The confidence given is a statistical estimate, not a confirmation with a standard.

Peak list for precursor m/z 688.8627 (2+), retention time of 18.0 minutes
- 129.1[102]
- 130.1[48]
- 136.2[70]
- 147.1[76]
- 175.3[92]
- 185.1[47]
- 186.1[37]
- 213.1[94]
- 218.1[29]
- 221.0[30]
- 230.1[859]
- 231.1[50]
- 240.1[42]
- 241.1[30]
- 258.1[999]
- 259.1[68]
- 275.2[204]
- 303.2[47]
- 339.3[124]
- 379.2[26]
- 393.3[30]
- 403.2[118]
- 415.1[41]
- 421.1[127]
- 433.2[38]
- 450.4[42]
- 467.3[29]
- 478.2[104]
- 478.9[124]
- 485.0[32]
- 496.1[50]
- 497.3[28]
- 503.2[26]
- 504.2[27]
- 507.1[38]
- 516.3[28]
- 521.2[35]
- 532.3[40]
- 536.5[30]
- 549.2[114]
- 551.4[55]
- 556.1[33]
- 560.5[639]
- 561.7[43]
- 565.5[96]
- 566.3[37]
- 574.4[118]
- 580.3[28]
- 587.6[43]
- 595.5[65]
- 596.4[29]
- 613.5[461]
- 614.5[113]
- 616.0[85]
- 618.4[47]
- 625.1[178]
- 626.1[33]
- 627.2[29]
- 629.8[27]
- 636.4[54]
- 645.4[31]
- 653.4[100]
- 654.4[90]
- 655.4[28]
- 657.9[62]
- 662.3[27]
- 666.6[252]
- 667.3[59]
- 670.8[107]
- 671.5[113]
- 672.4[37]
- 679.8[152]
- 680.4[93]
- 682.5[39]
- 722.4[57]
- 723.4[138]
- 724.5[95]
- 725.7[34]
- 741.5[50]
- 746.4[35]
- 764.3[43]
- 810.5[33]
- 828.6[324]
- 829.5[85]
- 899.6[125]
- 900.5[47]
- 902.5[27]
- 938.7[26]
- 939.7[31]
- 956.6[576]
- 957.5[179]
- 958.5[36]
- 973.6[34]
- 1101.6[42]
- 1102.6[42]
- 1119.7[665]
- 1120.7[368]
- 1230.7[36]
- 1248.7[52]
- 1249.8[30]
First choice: (cam)-AEYGASQPLKGAK
Estimated confidence: 80%
Could also be: something unlisted, probability 20%
Precursor neutral mass: 1375.711 Da
Peak annotations: 147.1: y1, 218.1: y2, 275.2: y3, 516.3: y5, 613.5: y6, 741.5: y7, 828.6: y8, 899.6: y9, 956.6: y10, 478.9: y10++, 1119.7: y11, 560.5: y11++, 1248.7: y12, 625.1: y12++, 258.1: b2, 421.1: b3, 478.2: b4, 549.2: b5, 636.4: b6, 764.3: b7, 810.5: y8-H2O, 1101.6: y11-H2O, 240.1: b2-H2O, 230.1: a2, 393.3: a3, 521.2: a5, 129.1: b1 or y1-H2O, 403.2: b3-H2O or y4, 616.0: b12++ or y12-H2O++, 679.8: prec-H2O++, 136.2: imm. Y, 614.5: y6 isotope, 829.5: y8 isotope, 900.5: y9 isotope, 957.5: y10 isotope, 1120.7: y11 isotope, 1249.8: y12 isotope

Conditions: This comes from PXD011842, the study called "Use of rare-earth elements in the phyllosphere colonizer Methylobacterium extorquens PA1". organism=Methylorubrum extorquens PA1. Cleavage enzyme: trypsin. The mass spectrometer used was Orbitrap Fusion, with HCD as the fragmentation method. Fragment tolerance: 0.5 m/z.